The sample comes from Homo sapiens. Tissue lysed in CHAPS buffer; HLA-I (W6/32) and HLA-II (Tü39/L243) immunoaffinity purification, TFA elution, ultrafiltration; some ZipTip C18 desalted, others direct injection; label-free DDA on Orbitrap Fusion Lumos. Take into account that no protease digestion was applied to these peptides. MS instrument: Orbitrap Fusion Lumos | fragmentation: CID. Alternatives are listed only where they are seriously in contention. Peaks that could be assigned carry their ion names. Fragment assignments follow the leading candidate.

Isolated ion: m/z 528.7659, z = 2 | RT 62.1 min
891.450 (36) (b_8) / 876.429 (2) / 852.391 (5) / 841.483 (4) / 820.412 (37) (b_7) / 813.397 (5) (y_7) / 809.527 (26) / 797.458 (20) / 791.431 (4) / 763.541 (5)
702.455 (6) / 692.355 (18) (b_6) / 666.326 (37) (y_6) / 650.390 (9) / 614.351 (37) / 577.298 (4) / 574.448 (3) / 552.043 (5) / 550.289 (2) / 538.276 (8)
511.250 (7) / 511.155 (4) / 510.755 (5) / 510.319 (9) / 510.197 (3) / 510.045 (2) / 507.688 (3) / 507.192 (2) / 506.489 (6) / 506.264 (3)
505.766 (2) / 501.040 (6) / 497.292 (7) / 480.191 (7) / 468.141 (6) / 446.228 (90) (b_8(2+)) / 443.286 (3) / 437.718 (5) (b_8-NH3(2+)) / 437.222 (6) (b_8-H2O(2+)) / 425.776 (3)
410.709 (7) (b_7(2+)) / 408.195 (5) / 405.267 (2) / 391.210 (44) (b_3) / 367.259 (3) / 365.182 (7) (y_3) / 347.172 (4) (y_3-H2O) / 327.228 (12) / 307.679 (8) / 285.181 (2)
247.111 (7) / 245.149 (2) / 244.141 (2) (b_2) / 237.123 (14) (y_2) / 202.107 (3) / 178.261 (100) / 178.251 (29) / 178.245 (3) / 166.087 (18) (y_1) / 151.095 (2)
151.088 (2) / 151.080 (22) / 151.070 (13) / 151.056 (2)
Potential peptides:
* RSFPGFQAF	secure, 99%
Modified residues: none
Precursor mass error: -1.5 ppm
Bonds covered: 5 of 8
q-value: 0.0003
Protein: Exosome complex component 10 (EXOSC10, Q01780)
Protein's organism: Homo sapiens